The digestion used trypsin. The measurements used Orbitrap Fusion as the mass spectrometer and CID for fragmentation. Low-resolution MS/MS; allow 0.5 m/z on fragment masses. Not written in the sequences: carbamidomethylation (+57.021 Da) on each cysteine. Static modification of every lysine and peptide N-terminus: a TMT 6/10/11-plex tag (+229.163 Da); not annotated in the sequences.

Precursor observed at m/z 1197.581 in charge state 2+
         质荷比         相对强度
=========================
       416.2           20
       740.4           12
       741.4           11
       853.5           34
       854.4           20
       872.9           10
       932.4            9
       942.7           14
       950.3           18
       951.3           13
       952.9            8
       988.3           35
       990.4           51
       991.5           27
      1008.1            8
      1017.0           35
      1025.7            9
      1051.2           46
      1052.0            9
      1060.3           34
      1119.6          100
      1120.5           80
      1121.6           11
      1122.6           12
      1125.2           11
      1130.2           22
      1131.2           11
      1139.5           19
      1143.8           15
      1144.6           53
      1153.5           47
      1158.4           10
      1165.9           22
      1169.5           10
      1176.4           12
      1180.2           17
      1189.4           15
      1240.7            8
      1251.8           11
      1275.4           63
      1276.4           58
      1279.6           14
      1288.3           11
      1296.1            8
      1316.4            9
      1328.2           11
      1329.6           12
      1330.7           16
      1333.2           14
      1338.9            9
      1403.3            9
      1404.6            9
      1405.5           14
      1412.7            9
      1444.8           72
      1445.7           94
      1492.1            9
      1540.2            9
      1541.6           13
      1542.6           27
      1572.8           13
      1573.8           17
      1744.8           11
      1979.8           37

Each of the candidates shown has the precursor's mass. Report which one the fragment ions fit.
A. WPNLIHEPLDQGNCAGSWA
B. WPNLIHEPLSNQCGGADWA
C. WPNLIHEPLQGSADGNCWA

(A)

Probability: 0.99
Marked peaks: 416.2: b1, 740.4: b4, 853.5: b5, 854.4: b5 isotope, 932.4: y17-H2O(2+) or y9-H2O, 950.3: y9, 951.3: y9 isotope, 990.4: b6 or y18(2+), 1017.0: b16(2+), 1119.6: b7, 1120.5: b7 isotope, 1153.5: b18(2+), 1275.4: y12, 1276.4: y12 isotope, 1329.6: b9, 1404.6: y13, 1444.8: b10, 1541.6: y14, 1572.8: b11